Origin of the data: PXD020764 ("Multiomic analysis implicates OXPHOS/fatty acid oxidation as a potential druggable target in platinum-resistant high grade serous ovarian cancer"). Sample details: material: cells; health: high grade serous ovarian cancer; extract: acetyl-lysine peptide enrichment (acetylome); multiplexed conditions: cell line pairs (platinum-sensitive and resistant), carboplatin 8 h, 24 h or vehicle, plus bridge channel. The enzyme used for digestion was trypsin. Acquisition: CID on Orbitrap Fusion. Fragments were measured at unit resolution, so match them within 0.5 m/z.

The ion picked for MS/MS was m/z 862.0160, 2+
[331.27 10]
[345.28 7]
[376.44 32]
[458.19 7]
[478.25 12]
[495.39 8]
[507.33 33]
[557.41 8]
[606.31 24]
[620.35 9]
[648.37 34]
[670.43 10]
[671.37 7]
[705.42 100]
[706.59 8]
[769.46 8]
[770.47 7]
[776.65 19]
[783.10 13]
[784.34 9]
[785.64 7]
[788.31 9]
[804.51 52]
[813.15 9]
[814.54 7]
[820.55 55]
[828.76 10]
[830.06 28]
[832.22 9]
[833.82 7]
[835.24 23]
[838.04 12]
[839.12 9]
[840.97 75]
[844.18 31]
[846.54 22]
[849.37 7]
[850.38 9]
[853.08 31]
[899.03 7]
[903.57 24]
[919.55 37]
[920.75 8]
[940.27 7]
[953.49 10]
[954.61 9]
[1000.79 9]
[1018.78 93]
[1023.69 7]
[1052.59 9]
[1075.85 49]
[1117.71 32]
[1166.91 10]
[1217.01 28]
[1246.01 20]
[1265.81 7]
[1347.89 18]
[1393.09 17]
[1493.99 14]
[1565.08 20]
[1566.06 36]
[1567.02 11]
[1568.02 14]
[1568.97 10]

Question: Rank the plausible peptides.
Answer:
1. [TMT6plex]-TFK[Acetyl]GVVDVVMK[TMT6plex] (very strong, 99%)

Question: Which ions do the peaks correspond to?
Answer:
m/z 331.27: b1
m/z 376.44: y1
m/z 478.25: b2
m/z 507.33: y2
m/z 606.31: y3
m/z 620.35: a3
m/z 648.37: b3
m/z 705.42: y4 or b4
m/z 776.65: a5
m/z 804.51: b5
m/z 820.55: y5
m/z 853.08: precursor-H2O(2+)
m/z 903.57: b6
m/z 919.55: y6
m/z 1000.79: b7-H2O or y7-H2O
m/z 1018.78: y7
m/z 1075.85: y8
m/z 1117.71: b8
m/z 1217.01: b9
m/z 1246.01: y9
m/z 1347.89: b10
m/z 1393.09: y10

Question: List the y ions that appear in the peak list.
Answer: y1, y2, y3, y5, y6, y7, y8, y9 and y10.

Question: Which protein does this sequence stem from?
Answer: Ribosome-releasing factor 2, mitochondrial (GFM2, Q969S9), residues 231 to 241.